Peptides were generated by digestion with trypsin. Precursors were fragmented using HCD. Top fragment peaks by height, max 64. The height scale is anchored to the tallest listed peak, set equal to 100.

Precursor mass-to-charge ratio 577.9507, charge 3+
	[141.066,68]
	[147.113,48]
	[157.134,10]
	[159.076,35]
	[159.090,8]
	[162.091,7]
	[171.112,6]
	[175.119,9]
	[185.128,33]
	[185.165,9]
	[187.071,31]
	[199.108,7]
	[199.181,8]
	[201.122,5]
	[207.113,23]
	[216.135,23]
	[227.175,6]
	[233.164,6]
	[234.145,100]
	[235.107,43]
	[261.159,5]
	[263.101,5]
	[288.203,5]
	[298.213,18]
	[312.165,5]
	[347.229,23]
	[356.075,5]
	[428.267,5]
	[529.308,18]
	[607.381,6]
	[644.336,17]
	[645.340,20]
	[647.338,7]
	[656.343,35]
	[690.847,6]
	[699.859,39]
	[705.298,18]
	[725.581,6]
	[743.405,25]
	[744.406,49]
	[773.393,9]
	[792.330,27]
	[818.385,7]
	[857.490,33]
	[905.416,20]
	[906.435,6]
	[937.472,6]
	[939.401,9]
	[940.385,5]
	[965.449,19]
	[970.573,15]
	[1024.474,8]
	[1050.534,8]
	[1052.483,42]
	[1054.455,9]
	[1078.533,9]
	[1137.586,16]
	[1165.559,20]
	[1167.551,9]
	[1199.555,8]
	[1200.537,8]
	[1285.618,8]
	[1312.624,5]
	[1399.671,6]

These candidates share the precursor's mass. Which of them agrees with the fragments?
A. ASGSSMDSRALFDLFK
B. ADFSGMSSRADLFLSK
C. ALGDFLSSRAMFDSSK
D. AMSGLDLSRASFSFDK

Option B.

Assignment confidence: 99%
Fragment matches: 147.113 (y1), 159.076 (a2), 187.071 (b2), 216.135 (y2-H2O), 234.145 (y2), 347.229 (y3), 607.381 (y5), 647.338 (y12-H2O 2+), 656.343 (y12 2+), 690.847 (y13-H2O 2+), 699.859 (y13 2+), 773.393 (y14 2+), 939.401 (b9)
Probable second peptide in the scan: LALLVDTVGPR, charge 2, m/z 577.35; its peaks: 175.119 (y1), 185.128 (b2), 298.213 (b3), 529.308 (y5), 644.336 (y6), 743.405 (y7)